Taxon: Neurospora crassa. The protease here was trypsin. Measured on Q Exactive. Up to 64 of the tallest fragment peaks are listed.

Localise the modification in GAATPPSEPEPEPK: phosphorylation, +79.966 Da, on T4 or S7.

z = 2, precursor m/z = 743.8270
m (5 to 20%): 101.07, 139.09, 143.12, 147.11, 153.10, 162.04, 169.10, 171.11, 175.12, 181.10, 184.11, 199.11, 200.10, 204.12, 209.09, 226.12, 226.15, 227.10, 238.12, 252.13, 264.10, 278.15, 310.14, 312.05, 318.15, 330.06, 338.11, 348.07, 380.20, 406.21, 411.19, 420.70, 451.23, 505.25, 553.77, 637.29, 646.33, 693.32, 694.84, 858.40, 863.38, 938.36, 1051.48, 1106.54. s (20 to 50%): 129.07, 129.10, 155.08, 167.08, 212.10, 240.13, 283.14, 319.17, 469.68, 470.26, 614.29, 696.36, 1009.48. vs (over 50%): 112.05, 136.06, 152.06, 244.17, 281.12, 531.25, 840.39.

The evidence from y(10)++ at 553.77, y(9) at 1009.48 and y(10) at 1106.54 fits T4 and not S7. T4 bears the modification, and the peptide is GAAT[Phospho]PPSEPEPEPK.

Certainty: 99%
Explained peaks:
  244.17 y(2)
  1009.48 y(9)
  470.26 y(4)
  283.14 b(4)-H3PO4
  696.36 y(6)
  129.07 b(2)
  129.10 y(1)-H2O
  553.77 y(10)++
  147.11 y(1)
  226.15 y(2)-H2O
  380.20 b(5)-H3PO4
  637.29 internal-PPSEPE
  1106.54 y(10)
  101.07 a(2)
  693.32 b(8)-H3PO4
  411.19 internal-PPSE
  200.10 b(3)
  505.25 y(9)++
  694.84 precursor-H3PO4++